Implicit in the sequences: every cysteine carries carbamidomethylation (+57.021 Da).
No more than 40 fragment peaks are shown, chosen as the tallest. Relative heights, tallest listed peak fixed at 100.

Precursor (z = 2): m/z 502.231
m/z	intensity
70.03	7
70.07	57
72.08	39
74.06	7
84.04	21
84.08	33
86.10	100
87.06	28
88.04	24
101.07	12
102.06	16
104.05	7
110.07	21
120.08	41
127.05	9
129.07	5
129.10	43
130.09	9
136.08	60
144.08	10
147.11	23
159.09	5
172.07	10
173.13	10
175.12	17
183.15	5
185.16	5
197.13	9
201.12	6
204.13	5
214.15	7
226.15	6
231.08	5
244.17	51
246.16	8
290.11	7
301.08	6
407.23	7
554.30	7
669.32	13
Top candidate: NGYDFYPK - 99%
Molecular formula: C48H62N10O14
Cleavages seen: 6 of 7
Protein: Tripeptidyl-peptidase 2 (TPP2, P29144)
Stretches of unproven order: N1-G2
Fragment ions: imm. P 70.07; imm. K-NH3 84.08; a1 87.06; imm. D 88.04; imm. F 120.08; y1-H2O 129.10; y1-NH3 130.09; imm. Y 136.08; a2 144.08; y1 147.11; b2 172.07; y2-H2O 226.15; y2 244.17; y3 407.23; y4 554.30; y5 669.32

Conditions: The biological source of the sample is Homo sapiens. Sample conditions: strain: M9-ENL1; material: cell lysate; extract: neutravidin pull-down with biotinylated micheliolide probe. Peptides were produced with trypsin as the protease. Which instrument and fragmentation? Q Exactive Plus and HCD.